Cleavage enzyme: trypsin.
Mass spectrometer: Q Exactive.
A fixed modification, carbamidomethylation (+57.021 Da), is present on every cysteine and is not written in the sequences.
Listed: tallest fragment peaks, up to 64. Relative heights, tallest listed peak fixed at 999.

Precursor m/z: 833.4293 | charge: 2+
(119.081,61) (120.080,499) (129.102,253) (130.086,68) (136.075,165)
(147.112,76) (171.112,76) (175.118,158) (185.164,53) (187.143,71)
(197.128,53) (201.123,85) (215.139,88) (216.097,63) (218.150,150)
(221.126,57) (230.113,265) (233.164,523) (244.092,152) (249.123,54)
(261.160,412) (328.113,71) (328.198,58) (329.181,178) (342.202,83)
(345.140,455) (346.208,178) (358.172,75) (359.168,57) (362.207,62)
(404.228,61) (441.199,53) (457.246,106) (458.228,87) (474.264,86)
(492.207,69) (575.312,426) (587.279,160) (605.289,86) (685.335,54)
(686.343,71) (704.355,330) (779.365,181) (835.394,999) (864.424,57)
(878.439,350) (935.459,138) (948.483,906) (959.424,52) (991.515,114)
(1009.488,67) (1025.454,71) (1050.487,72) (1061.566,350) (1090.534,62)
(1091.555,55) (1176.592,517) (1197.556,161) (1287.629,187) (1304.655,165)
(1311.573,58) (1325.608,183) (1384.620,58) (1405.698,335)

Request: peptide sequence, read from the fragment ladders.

The precursor m/z of 833.4293 at charge 2+ translates to a neutral mass of 1664.844 Da.

The y ladder begins at 19.018 (water plus a proton) and is read from the C-terminus:
y1 147.112: +128.094 = K
y2 218.150: +71.038 = A
y3 346.208: +128.058 = Q
y4 474.264: +128.056 = Q
y5 575.312: +101.048 = T
y6 704.355: +129.043 = E
y7 835.394: +131.039 = M
y8 948.483: +113.089 = L/I
y9 1061.566: +113.083 = L/I
y10 1176.592: +115.026 = D
y11 1304.655: +128.063 = Q
y12 1405.698: +101.043 = T
Between the last y ion and the whole peptide (MH+): 260.15 = a gap, perhaps F + L/I

Reading from the N-terminal end, the b series starts at a proton (1.007):
b2 261.160: +260.153 = a gap, perhaps F + L/I
b3 362.207: +101.047 = T
b5 605.289: +243.082 = a gap, perhaps D + Q, or E + N, or G + W
b ion 1091.555: +486.266 = an unresolved gap

Result: <gap 260.153>TQDLLMETQQAK, incomplete where a mass is shown. Any L could be I.

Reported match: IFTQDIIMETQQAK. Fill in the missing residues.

260.153: IF, 260.152 by calculation
The peptide's calculated mass is 1664.844 Da.

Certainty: 0.99
Fragment annotation: y1 (147.112); y2 (218.150); y3 (346.208); y4 (474.264); y5 (575.312); y6 (704.355); y7 (835.394); y8 (948.483); y9 (1061.566); y10 (1176.592); y11 (1304.655); y12 (1405.698); b2 (261.160); b3 (362.207); b5 (605.289); b9 (1091.555); y1-H2O (129.102); y1-NH3 (130.086); y2-NH3 (201.123); y3-H2O (328.198); y3-NH3 (329.181); y4-NH3 (457.246); y6-H2O (686.343); y11-NH3 (1287.629); b5-H2O (587.279); a2 (233.164); int QD-CO (216.097); int FT-CO (221.126); int TQ (230.113); int QD (244.092); int FT (249.123); int DII (342.202); int TQD (345.140); int TQQ (358.172); int FTQD (492.207); immonium F (120.080)